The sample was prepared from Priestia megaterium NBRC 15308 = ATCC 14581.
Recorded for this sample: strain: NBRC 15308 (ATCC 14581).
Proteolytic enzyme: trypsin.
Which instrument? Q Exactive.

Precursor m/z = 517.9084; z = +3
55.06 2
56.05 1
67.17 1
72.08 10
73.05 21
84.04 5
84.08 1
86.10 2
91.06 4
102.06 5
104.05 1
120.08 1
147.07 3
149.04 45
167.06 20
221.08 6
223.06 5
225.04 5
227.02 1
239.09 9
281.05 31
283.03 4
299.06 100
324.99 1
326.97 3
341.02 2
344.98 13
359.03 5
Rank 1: QDNFAEEVMNQVK (confidence 60%)
Neutral mass: 1550.703 Da
Peak annotations: 72.08 imm(V), 84.04 imm(E-H2O), 84.08 imm(K-NH3), 102.06 imm(E), 104.05 imm(M), 120.08 imm(F)